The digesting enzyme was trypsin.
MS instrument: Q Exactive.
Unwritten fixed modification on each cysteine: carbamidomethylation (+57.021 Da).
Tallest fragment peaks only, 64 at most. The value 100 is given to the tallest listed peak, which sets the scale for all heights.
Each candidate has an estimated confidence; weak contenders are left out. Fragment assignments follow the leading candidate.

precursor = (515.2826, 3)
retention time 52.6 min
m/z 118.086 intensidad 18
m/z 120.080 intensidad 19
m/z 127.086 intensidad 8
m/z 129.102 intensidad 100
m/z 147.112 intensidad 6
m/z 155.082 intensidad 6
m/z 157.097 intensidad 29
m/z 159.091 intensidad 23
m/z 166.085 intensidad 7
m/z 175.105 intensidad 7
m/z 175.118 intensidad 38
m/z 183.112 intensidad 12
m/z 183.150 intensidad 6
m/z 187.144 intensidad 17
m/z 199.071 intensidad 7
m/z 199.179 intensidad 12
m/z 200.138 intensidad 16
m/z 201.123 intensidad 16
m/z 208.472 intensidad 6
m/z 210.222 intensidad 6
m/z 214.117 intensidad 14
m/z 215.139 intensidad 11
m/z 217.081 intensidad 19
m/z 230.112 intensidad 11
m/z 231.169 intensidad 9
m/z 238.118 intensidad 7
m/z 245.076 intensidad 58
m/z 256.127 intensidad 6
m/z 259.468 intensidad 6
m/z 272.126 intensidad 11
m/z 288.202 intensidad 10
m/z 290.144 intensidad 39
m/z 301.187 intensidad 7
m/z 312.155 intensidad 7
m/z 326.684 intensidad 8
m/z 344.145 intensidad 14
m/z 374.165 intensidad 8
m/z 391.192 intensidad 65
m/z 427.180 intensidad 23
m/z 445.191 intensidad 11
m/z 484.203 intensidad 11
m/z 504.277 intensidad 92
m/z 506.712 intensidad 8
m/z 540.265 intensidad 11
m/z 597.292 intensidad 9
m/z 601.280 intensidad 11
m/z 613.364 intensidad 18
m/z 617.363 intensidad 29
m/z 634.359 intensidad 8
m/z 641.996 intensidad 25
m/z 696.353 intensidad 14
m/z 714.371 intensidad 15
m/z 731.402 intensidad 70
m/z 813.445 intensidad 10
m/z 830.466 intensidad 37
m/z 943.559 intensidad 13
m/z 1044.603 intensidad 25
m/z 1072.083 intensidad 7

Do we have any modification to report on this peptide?
Affirmative: deamidation on N13.

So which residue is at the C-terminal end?
It is arginine (R).

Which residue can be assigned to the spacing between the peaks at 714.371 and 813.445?
A gap of 99.074 fits valine (V), residue mass 99.068.

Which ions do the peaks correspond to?
| m/z | ion |
|---|---|
| 129.102 | a(2) |
| 157.097 | b(2) |
| 175.118 | y(1) |
| 183.112 | int VT-18 |
| 187.144 | int TI-28 |
| 199.071 | int TN(deam)-18 |
| 201.123 | int VT |
| 214.117 | int VN |
| 215.139 | int TI |
| 217.081 | int TN(deam) |
| 245.076 | int DE |
| 272.126 | b(3) |
| 290.144 | y(2) |
| 344.145 | int VDE |
| 374.165 | y(3)-17 |
| 391.192 | y(3) |
| 445.191 | int DEVT |
| 504.277 | y(4) |
| 601.280 | b(6) |
| 617.363 | y(5) |
| 696.353 | b(7)-18 |
| 714.371 | b(7) |
| 731.402 | y(6) |
| 813.445 | b(8) |
| 830.466 | y(7) |
| 943.559 | y(8) |
| 1044.603 | y(9) |

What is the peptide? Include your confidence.
GVDEVTIVNILTN(deam)R (near certain)

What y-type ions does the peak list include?
y1, y2, y3, y4, y5, y6, y7, y8 and y9.

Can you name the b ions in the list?
b2, b3, b6, b7 and b8.

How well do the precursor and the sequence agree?
The m/z should be 515.2824 in theory, so the error is +0.4 ppm.